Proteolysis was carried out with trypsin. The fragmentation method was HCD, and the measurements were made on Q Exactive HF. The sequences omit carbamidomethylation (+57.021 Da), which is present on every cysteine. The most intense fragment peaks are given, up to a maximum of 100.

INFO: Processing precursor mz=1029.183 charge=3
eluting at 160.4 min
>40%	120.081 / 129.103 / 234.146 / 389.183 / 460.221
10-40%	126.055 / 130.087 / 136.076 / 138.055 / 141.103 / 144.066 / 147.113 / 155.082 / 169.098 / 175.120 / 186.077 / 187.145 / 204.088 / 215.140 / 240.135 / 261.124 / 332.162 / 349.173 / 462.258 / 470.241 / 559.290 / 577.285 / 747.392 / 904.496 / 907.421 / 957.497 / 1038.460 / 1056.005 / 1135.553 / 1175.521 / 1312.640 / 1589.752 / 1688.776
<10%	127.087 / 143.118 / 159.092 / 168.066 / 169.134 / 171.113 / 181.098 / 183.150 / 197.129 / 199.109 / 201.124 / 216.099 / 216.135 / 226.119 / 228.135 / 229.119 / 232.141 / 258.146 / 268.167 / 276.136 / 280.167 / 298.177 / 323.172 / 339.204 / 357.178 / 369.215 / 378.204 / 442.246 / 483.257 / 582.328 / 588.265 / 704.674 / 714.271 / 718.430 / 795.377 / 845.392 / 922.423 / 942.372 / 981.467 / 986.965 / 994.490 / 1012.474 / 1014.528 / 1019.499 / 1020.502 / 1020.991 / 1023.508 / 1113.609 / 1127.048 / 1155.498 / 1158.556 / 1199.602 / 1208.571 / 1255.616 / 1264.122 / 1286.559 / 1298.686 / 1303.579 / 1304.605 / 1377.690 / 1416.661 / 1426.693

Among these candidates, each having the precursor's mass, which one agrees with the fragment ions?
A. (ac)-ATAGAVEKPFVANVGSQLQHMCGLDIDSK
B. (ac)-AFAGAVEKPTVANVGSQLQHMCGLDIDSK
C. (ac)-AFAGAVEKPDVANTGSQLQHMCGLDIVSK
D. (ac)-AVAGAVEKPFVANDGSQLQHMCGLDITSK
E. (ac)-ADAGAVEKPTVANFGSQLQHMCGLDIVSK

B, peptide (ac)-AFAGAVEKPTVANVGSQLQHMCGLDIDSK.

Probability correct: 99%
Matched peaks:
Imm-F: 120.08
y1-H2O: 129.10
y1-NH3: 130.09
int AV-CO: 143.12
y1: 147.11
int AV: 171.11
int PT-H2O: 181.10
int PT: 199.11
int TV: 201.12
int SQ: 216.10
y2-H2O: 216.14
int GAV: 228.14
int VE: 229.12
y2: 234.15
int EK-H2O: 240.14
int EK: 258.15
b2: 261.12
int FAG: 276.14
int PTV-H2O: 280.17
int PTV: 298.18
b3: 332.16
y3: 349.17
int GAVE: 357.18
int PTVA: 369.22
b4: 389.18
b5: 460.22
y4: 462.26
int PTVAN: 483.26
b6: 559.29
y5: 577.29
int PTVANV: 582.33
y10++: 588.27
y7: 747.39
y8: 907.42
y18++: 986.97
b10: 1014.53
parent-NH3+++: 1023.51
y9: 1038.46
y21-NH3++: 1127.05
y21++: 1135.55
y10: 1175.52
y22++: 1199.60
y23-NH3++: 1255.62
y23++: 1264.12
y11-NH3: 1286.56
b13: 1298.69
y11: 1303.58
b25++: 1312.64
y26++: 1377.69
y12: 1416.66
b27++: 1426.69
y15: 1688.78